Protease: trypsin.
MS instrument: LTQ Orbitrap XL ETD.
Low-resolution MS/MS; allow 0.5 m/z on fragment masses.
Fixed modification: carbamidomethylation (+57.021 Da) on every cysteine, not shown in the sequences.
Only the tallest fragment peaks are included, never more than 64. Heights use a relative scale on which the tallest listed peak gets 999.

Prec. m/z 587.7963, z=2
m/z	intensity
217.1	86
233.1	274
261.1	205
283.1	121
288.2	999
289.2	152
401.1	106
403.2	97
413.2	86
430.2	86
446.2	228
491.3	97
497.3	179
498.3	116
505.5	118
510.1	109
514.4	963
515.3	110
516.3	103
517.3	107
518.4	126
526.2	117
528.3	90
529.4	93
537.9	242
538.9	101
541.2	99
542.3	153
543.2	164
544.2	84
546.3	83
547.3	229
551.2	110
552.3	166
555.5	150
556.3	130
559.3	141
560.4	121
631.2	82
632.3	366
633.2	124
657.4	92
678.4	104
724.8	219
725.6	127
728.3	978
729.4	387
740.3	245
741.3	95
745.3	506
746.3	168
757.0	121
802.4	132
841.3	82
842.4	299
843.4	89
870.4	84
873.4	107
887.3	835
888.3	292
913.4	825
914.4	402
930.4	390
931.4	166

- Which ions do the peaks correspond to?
  y2	288.2
y3	403.2
y5	632.3
y6	745.3
y7	873.4
y8	930.4
y9++	514.4
b4	430.2
b5	543.2
b8	887.3
y6-NH3	728.3
y8-NH3	913.4
b4-NH3	413.2
b5-NH3	526.2
b8-NH3	870.4
a2	217.1
y5 iso1	633.2
y6-NH3 iso1	729.4
y6 iso1	746.3
b8 iso1	888.3
y8-NH3 iso1	914.4
y8 iso1	931.4

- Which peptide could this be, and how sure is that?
  FPGQLNS[+27.9949]DLR
Est. probability: 90%

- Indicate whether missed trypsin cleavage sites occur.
  Zero.

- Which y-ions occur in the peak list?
  y2, y3, y5, y6, y7, y8 and y9.